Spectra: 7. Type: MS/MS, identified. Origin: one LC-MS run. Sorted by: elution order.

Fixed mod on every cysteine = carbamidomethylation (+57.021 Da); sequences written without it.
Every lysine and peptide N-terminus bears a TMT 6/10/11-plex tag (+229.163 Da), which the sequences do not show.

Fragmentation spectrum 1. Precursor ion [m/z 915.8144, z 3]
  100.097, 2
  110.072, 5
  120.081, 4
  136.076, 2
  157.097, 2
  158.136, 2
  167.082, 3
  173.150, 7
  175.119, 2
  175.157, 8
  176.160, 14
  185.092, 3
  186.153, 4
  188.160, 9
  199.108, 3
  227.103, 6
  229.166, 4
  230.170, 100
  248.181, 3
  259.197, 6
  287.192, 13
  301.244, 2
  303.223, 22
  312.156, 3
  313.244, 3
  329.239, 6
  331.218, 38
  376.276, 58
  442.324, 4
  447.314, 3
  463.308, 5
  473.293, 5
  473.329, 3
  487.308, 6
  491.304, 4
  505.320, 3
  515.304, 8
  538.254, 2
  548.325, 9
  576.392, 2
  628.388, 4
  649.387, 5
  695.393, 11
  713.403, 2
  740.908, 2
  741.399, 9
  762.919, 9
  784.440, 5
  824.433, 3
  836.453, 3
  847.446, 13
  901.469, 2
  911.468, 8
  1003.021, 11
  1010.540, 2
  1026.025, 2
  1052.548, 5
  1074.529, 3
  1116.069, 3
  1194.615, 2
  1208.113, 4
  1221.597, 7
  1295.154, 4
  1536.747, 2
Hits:
1. TPSPEPVDKDFYSEFGDK [0.99]
Peaks accounted for:
  100.097, 2 = ?
  110.072, 5 = ?
  120.081, 4 = imm(F)
  136.076, 2 = imm(Y)
  157.097, 2 = int(PS-CO)
  158.136, 2 = ?
  167.082, 3 = int(PS-H2O)
  173.150, 7 = ?
  175.119, 2 = ?
  175.157, 8 = ?
  176.160, 14 = ?
  185.092, 3 = int(PS)
  186.153, 4 = ?
  188.160, 9 = ?
  199.108, 3 = int(PE-CO)
  227.103, 6 = int(PE)
  229.166, 4 = ?
  230.170, 100 = cleaved tag
  248.181, 3 = ?
  259.197, 6 = ?
  287.192, 13 = ?
  301.244, 2 = ?
  303.223, 22 = a1+
  312.156, 3 = int(PVD)
  313.244, 3 = ?
  329.239, 6 = ?
  331.218, 38 = b1+
  376.276, 58 = y1+
  442.324, 4 = ?
  447.314, 3 = ?
  463.308, 5 = ?
  473.293, 5 = y2-H2O+
  473.329, 3 = ?
  487.308, 6 = a3+
  491.304, 4 = y2+
  505.320, 3 = ?
  515.304, 8 = b3+
  538.254, 2 = int(PEPVD)
  548.325, 9 = y3+
  576.392, 2 = ?
  628.388, 4 = ?
  649.387, 5 = ?
  695.393, 11 = y4+
  713.403, 2 = a5+
  740.908, 2 = ?
  741.399, 9 = b5+
  762.919, 9 = b10++
  784.440, 5 = int(PVDKD)
  824.433, 3 = y5+
  836.453, 3 = b11++
  847.446, 13 = y10++
  901.469, 2 = ?
  911.468, 8 = y6+
  1003.021, 11 = y13++
  1010.540, 2 = ?
  1026.025, 2 = b14++
  1052.548, 5 = b8+
  1074.529, 3 = y7+
  1116.069, 3 = y15++
  1194.615, 2 = ?
  1208.113, 4 = y17++
  1221.597, 7 = y8+
  1295.154, 4 = ?
  1536.747, 2 = ?

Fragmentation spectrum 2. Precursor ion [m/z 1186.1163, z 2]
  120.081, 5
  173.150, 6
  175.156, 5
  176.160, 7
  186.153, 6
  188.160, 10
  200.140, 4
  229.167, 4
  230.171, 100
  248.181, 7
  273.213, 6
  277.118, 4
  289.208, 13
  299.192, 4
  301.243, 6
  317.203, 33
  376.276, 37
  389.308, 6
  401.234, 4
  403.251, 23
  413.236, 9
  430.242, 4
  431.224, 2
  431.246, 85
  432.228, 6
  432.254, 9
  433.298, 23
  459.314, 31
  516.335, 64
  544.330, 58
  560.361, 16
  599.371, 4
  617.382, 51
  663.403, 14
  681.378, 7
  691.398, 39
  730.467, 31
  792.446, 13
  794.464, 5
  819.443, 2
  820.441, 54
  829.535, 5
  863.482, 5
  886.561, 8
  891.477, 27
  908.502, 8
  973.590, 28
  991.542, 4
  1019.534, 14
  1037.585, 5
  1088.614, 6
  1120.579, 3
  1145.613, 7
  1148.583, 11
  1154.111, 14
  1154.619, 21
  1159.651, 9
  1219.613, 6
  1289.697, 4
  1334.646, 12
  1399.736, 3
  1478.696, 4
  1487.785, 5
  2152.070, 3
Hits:
1. SNIFEAQEADSGVLGTM[+15.9949]K [0.99]
Peaks accounted for:
  120.081, 5 = imm(F)
  173.150, 6 = ?
  175.156, 5 = ?
  176.160, 7 = ?
  186.153, 6 = ?
  188.160, 10 = ?
  200.140, 4 = ?
  229.167, 4 = ?
  230.171, 100 = cleaved tag
  248.181, 7 = ?
  273.213, 6 = ?
  277.118, 4 = int(FE)
  289.208, 13 = a1+
  299.192, 4 = ?
  301.243, 6 = ?
  317.203, 33 = b1+
  376.276, 37 = y1+
  389.308, 6 = ?
  401.234, 4 = ?
  403.251, 23 = a2+
  413.236, 9 = b2-H2O+
  430.242, 4 = ?
  431.224, 2 = ?
  431.246, 85 = b2+
  432.228, 6 = ?
  432.254, 9 = ?
  433.298, 23 = ?
  459.314, 31 = y2-CH4SO+
  516.335, 64 = a3+
  544.330, 58 = b3+
  560.361, 16 = y3-CH4SO+
  599.371, 4 = ?
  617.382, 51 = y4-CH4SO+
  663.403, 14 = a4+
  681.378, 7 = y4+
  691.398, 39 = b4+
  730.467, 31 = y5-CH4SO+
  792.446, 13 = a5+
  794.464, 5 = y5+
  819.443, 2 = ?
  820.441, 54 = b5+
  829.535, 5 = y6-CH4SO+
  863.482, 5 = a6+
  886.561, 8 = y7-CH4SO+
  891.477, 27 = b6+
  908.502, 8 = ?
  973.590, 28 = y8-CH4SO+
  991.542, 4 = a7+
  1019.534, 14 = b7+
  1037.585, 5 = y8+
  1088.614, 6 = y9-CH4SO+
  1120.579, 3 = a8+
  1145.613, 7 = ?
  1148.583, 11 = b8+
  1154.111, 14 = p-CH4SO++
  1154.619, 21 = p-CH4SO++ isotope
  1159.651, 9 = y10-CH4SO+
  1219.613, 6 = b9+
  1289.697, 4 = ?
  1334.646, 12 = b10+
  1399.736, 3 = ?
  1478.696, 4 = b12+
  1487.785, 5 = y13-CH4SO+
  2152.070, 3 = ?

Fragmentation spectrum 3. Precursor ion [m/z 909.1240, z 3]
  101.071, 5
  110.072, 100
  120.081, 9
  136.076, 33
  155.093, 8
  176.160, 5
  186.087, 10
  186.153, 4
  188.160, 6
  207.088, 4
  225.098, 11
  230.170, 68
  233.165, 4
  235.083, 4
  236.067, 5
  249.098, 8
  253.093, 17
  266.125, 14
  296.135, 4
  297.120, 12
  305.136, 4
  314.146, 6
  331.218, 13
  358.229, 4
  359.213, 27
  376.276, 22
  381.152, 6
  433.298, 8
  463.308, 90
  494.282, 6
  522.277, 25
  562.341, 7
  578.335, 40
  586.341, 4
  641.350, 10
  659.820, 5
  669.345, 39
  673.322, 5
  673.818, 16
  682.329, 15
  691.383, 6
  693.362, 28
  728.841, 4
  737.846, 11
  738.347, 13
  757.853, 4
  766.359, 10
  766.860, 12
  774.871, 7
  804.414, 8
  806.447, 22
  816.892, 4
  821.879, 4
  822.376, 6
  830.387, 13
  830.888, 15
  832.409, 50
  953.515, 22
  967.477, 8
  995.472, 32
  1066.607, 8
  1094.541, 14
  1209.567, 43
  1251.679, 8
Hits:
1. EYFYYVDHQGQLFLDDSK [0.99]
Peaks accounted for:
  101.071, 5 = imm(Q)
  110.072, 100 = imm(H)
  120.081, 9 = imm(F)
  136.076, 33 = imm(Y)
  155.093, 8 = ?
  176.160, 5 = ?
  186.087, 10 = int(QG)
  186.153, 4 = ?
  188.160, 6 = ?
  207.088, 4 = ?
  225.098, 11 = int(DH-CO)
  230.170, 68 = cleaved tag
  233.165, 4 = ?
  235.083, 4 = ?
  236.067, 5 = ?
  249.098, 8 = ?
  253.093, 17 = int(DH)
  266.125, 14 = int(HQ)
  296.135, 4 = ?
  297.120, 12 = ?
  305.136, 4 = ?
  314.146, 6 = int(QGQ)
  331.218, 13 = a1+
  358.229, 4 = ?
  359.213, 27 = b1+
  376.276, 22 = y1+
  381.152, 6 = int(DHQ)
  433.298, 8 = ?
  463.308, 90 = y2+
  494.282, 6 = a2+
  522.277, 25 = b2+
  562.341, 7 = ?
  578.335, 40 = y3+
  586.341, 4 = ?
  641.350, 10 = a3+
  659.820, 5 = ?
  669.345, 39 = b3+
  673.322, 5 = ?
  673.818, 16 = b8++
  682.329, 15 = ?
  691.383, 6 = ?
  693.362, 28 = y4+
  728.841, 4 = b9-H2O++
  737.846, 11 = b9++
  738.347, 13 = b9++ isotope
  757.853, 4 = ?
  766.359, 10 = b10++
  766.860, 12 = b10++ isotope
  774.871, 7 = ?
  804.414, 8 = a4+
  806.447, 22 = y5+
  816.892, 4 = ?
  821.879, 4 = b11-NH3++
  822.376, 6 = b11-NH3++ isotope
  830.387, 13 = b11++
  830.888, 15 = b11++ isotope
  832.409, 50 = b4+
  953.515, 22 = y6+
  967.477, 8 = a5+
  995.472, 32 = b5+
  1066.607, 8 = y7+
  1094.541, 14 = b6+
  1209.567, 43 = b7+
  1251.679, 8 = y9+

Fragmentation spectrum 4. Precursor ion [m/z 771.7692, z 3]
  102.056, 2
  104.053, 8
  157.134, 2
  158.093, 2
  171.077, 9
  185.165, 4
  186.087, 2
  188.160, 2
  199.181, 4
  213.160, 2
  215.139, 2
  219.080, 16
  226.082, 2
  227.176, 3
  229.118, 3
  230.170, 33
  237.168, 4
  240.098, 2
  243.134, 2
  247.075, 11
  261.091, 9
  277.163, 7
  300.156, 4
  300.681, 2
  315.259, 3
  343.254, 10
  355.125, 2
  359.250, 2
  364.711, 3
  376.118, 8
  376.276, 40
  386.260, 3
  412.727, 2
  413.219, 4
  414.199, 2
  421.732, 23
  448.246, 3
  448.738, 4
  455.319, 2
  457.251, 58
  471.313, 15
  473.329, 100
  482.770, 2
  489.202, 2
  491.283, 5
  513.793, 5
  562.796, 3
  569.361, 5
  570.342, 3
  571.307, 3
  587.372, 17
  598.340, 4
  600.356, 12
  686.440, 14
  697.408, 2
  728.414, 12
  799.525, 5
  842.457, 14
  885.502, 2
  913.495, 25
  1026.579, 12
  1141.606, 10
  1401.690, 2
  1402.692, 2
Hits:
1. LQEQNAIDMEIIVNPK [0.99]
Peaks accounted for:
  102.056, 2 = imm(E)
  104.053, 8 = imm(M)
  157.134, 2 = ?
  158.093, 2 = int(NA-CO)
  171.077, 9 = ?
  185.165, 4 = int(IV-CO)
  186.087, 2 = int(NA)
  188.160, 2 = ?
  199.181, 4 = int(II-CO)
  213.160, 2 = int(IV)
  215.139, 2 = int(EI-CO)
  219.080, 16 = int(DM-CO)
  226.082, 2 = ?
  227.176, 3 = int(II)
  229.118, 3 = int(ID)
  230.170, 33 = cleaved tag
  237.168, 4 = y2++
  240.098, 2 = ?
  243.134, 2 = int(EI)
  247.075, 11 = int(DM)
  261.091, 9 = int(ME)
  277.163, 7 = ?
  300.156, 4 = int(AID)
  300.681, 2 = ?
  315.259, 3 = a1+
  343.254, 10 = b1+
  355.125, 2 = ?
  359.250, 2 = y1-NH3+
  364.711, 3 = ?
  376.118, 8 = int(DME)
  376.276, 40 = y1+
  386.260, 3 = ?
  412.727, 2 = ?
  413.219, 4 = ?
  414.199, 2 = int(NAID)
  421.732, 23 = ?
  448.246, 3 = ?
  448.738, 4 = ?
  455.319, 2 = y2-H2O+
  457.251, 58 = ?
  471.313, 15 = b2+
  473.329, 100 = y2+
  482.770, 2 = ?
  489.202, 2 = int(IDME)
  491.283, 5 = ?
  513.793, 5 = ?
  562.796, 3 = ?
  569.361, 5 = y3-H2O+
  570.342, 3 = y3-NH3+
  571.307, 3 = ?
  587.372, 17 = y3+
  598.340, 4 = ?
  600.356, 12 = b3+
  686.440, 14 = y4+
  697.408, 2 = ?
  728.414, 12 = b4+
  799.525, 5 = y5+
  842.457, 14 = b5+
  885.502, 2 = a6+
  913.495, 25 = b6+
  1026.579, 12 = b7+
  1141.606, 10 = b8+
  1401.690, 2 = b10+
  1402.692, 2 = b10+ isotope

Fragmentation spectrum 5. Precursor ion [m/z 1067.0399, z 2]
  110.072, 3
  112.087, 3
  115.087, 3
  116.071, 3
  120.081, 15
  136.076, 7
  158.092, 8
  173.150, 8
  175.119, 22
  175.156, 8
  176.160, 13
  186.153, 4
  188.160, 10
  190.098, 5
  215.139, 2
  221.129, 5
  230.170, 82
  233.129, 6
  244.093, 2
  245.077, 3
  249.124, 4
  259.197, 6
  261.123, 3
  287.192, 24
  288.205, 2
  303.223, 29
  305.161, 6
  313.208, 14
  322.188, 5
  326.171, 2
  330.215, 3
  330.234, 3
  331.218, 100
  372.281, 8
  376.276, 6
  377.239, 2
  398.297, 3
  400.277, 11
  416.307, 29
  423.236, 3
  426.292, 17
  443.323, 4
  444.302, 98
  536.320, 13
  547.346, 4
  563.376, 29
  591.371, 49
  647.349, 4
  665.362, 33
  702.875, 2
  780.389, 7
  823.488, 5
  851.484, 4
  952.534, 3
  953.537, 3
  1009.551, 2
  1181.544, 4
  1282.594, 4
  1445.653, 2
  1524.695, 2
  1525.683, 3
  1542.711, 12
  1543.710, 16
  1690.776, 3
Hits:
1. TLFPYTGTNEDELTFR [0.99]
Peaks accounted for:
  110.072, 3 = ?
  112.087, 3 = imm(R-NH3)
  115.087, 3 = ?
  116.071, 3 = ?
  120.081, 15 = imm(F)
  136.076, 7 = imm(Y)
  158.092, 8 = y1-NH3+
  173.150, 8 = ?
  175.119, 22 = y1+
  175.156, 8 = ?
  176.160, 13 = ?
  186.153, 4 = ?
  188.160, 10 = ?
  190.098, 5 = ?
  215.139, 2 = int(LT)
  221.129, 5 = int(TF-CO)
  230.170, 82 = cleaved tag
  233.129, 6 = int(PY-CO)
  244.093, 2 = int(NE)
  245.077, 3 = int(ED)
  249.124, 4 = int(TF)
  259.197, 6 = ?
  261.123, 3 = int(PY)
  287.192, 24 = ?
  288.205, 2 = ?
  303.223, 29 = a1+
  305.161, 6 = y2-NH3+
  313.208, 14 = ?
  322.188, 5 = y2+
  326.171, 2 = ?
  330.215, 3 = ?
  330.234, 3 = ?
  331.218, 100 = b1+
  372.281, 8 = ?
  376.276, 6 = ?
  377.239, 2 = ?
  398.297, 3 = ?
  400.277, 11 = ?
  416.307, 29 = a2+
  423.236, 3 = y3+
  426.292, 17 = b2-H2O+
  443.323, 4 = ?
  444.302, 98 = b2+
  536.320, 13 = y4+
  547.346, 4 = ?
  563.376, 29 = a3+
  591.371, 49 = b3+
  647.349, 4 = y5-H2O+
  665.362, 33 = y5+
  702.875, 2 = ?
  780.389, 7 = y6+
  823.488, 5 = a5+
  851.484, 4 = b5+
  952.534, 3 = b6+
  953.537, 3 = b6+ isotope
  1009.551, 2 = b7+
  1181.544, 4 = y10+
  1282.594, 4 = y11+
  1445.653, 2 = y12+
  1524.695, 2 = y13-H2O+
  1525.683, 3 = y13-NH3+
  1542.711, 12 = y13+
  1543.710, 16 = y13+ isotope
  1690.776, 3 = ?

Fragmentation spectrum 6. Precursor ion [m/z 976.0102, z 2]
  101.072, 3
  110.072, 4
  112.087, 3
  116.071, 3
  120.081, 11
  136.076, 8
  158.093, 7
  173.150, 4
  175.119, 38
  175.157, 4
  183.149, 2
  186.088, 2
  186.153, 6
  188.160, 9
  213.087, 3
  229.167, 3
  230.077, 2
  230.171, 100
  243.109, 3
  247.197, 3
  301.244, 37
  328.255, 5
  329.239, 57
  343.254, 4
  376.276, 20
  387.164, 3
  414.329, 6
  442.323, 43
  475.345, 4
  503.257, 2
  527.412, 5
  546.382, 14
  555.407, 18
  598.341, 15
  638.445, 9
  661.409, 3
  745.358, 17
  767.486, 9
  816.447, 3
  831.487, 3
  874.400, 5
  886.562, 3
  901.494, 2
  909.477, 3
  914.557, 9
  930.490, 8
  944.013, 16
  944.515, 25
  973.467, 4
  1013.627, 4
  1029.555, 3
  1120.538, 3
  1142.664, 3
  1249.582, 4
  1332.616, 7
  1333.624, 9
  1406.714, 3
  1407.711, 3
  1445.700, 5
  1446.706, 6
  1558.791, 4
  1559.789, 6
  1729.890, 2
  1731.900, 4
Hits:
1. VLLM[+15.9949]EFVEGGQVNDR [0.99]
Peaks accounted for:
  101.072, 3 = imm(Q)
  110.072, 4 = ?
  112.087, 3 = imm(R-NH3)
  116.071, 3 = ?
  120.081, 11 = imm(F)
  136.076, 8 = ?
  158.093, 7 = y1-NH3+
  173.150, 4 = ?
  175.119, 38 = y1+
  175.157, 4 = ?
  183.149, 2 = ?
  186.088, 2 = int(GQ)
  186.153, 6 = ?
  188.160, 9 = ?
  213.087, 3 = ?
  229.167, 3 = ?
  230.077, 2 = int(ND)
  230.171, 100 = cleaved tag
  243.109, 3 = int(GGQ)
  247.197, 3 = ?
  301.244, 37 = a1+
  328.255, 5 = ?
  329.239, 57 = b1+
  343.254, 4 = ?
  376.276, 20 = ?
  387.164, 3 = y3-NH3+
  414.329, 6 = a2+
  442.323, 43 = b2+
  475.345, 4 = ?
  503.257, 2 = y4+
  527.412, 5 = a3+
  546.382, 14 = ?
  555.407, 18 = b3+
  598.341, 15 = ?
  638.445, 9 = b4-CH4SO+
  661.409, 3 = ?
  745.358, 17 = y7+
  767.486, 9 = b5-CH4SO+
  816.447, 3 = ?
  831.487, 3 = b5+
  874.400, 5 = y8+
  886.562, 3 = ?
  901.494, 2 = ?
  909.477, 3 = ?
  914.557, 9 = b6-CH4SO+
  930.490, 8 = ?
  944.013, 16 = p-CH4SO++
  944.515, 25 = p-CH4SO++ isotope
  973.467, 4 = y9+
  1013.627, 4 = b7-CH4SO+
  1029.555, 3 = ?
  1120.538, 3 = y10+
  1142.664, 3 = b8-CH4SO+
  1249.582, 4 = y11+
  1332.616, 7 = y12-CH4SO+
  1333.624, 9 = y12-CH4SO+ isotope
  1406.714, 3 = ?
  1407.711, 3 = ?
  1445.700, 5 = y13-CH4SO+
  1446.706, 6 = y13-CH4SO+ isotope
  1558.791, 4 = y14-CH4SO+
  1559.789, 6 = y14-CH4SO+ isotope
  1729.890, 2 = ?
  1731.900, 4 = ?

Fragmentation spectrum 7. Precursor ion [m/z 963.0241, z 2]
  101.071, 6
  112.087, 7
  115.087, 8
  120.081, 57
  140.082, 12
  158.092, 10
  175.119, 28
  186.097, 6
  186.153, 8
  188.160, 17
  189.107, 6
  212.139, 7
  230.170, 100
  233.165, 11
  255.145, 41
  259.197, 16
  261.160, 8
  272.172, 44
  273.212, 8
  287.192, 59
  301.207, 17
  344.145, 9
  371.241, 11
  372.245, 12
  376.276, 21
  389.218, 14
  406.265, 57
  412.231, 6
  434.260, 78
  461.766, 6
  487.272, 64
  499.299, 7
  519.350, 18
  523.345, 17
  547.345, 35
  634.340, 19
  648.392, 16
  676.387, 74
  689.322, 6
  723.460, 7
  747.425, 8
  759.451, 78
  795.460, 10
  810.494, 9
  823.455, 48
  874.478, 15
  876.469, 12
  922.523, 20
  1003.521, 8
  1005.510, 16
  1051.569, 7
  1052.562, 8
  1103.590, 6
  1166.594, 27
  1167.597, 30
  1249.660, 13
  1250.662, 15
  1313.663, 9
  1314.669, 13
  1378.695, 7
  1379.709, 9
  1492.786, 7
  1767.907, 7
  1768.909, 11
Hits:
1. GFLEFVEDFIQVPR [0.99]
Peaks accounted for:
  101.071, 6 = imm(Q)
  112.087, 7 = imm(R-NH3)
  115.087, 8 = ?
  120.081, 57 = imm(F)
  140.082, 12 = ?
  158.092, 10 = y1-NH3+
  175.119, 28 = y1+
  186.097, 6 = ?
  186.153, 8 = ?
  188.160, 17 = ?
  189.107, 6 = ?
  212.139, 7 = ?
  230.170, 100 = cleaved tag
  233.165, 11 = int(FL-CO)
  255.145, 41 = y2-NH3+
  259.197, 16 = a1+
  261.160, 8 = int(FL)
  272.172, 44 = y2+
  273.212, 8 = ?
  287.192, 59 = b1+
  301.207, 17 = ?
  344.145, 9 = int(VED)
  371.241, 11 = y3+
  372.245, 12 = ?
  376.276, 21 = ?
  389.218, 14 = int(FIQ)
  406.265, 57 = a2+
  412.231, 6 = ?
  434.260, 78 = b2+
  461.766, 6 = ?
  487.272, 64 = ?
  499.299, 7 = y4+
  519.350, 18 = a3+
  523.345, 17 = ?
  547.345, 35 = b3+
  634.340, 19 = ?
  648.392, 16 = a4+
  676.387, 74 = b4+
  689.322, 6 = ?
  723.460, 7 = ?
  747.425, 8 = ?
  759.451, 78 = y6+
  795.460, 10 = a5+
  810.494, 9 = ?
  823.455, 48 = b5+
  874.478, 15 = y7+
  876.469, 12 = ?
  922.523, 20 = b6+
  1003.521, 8 = y8+
  1005.510, 16 = ?
  1051.569, 7 = b7+
  1052.562, 8 = ?
  1103.590, 6 = ?
  1166.594, 27 = b8+
  1167.597, 30 = b8+ isotope
  1249.660, 13 = y10+
  1250.662, 15 = y10+ isotope
  1313.663, 9 = b9+
  1314.669, 13 = b9+ isotope
  1378.695, 7 = y11+
  1379.709, 9 = y11+ isotope
  1492.786, 7 = ?
  1767.907, 7 = ?
  1768.909, 11 = ?

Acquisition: The analysed material came from Mus musculus. Cleavage enzyme: trypsin. Acquisition details: instrument Q Exactive, fragmentation HCD.